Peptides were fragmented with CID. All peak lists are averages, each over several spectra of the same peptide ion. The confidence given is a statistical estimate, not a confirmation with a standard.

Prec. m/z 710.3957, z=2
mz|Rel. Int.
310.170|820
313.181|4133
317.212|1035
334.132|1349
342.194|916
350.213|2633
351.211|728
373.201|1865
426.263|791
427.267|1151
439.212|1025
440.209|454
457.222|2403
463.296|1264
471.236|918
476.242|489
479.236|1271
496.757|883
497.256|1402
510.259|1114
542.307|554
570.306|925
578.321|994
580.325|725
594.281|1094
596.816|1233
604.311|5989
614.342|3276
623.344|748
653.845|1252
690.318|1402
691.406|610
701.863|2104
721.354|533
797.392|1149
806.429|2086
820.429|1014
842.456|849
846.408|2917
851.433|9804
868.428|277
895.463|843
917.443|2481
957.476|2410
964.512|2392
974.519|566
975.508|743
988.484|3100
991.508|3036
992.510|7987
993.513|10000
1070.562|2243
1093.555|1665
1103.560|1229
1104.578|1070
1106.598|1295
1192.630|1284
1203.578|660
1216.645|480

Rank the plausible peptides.
IVHIDIDPAEIGK, probability 99%

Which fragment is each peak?
604.311 -> y11(2+); 614.342 -> y6; 350.213 -> b3; 957.476 -> y9; 457.222 -> int. IDID; 1070.562 -> y10; 806.429 -> b7; 479.236 -> y9(2+); 463.296 -> b4; 653.845 -> y12(2+); 1103.560 -> b10; 1104.578 -> b10 iso1; 317.212 -> y3; 578.321 -> b5; 342.194 -> int. IDI; 842.456 -> y8; 351.211 -> b3 iso1; 691.406 -> b6; 974.519 -> b9; 1216.645 -> b11

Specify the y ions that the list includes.
y3, y6, y8, y9, y10, y11 and y12.

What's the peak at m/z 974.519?
m/z: 974.519 | Ion: b9 | Description: the first 9 residues (IVHIDIDPA), charge 1+

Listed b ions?
b3, b4, b5, b6, b7, b9, b10 and b11.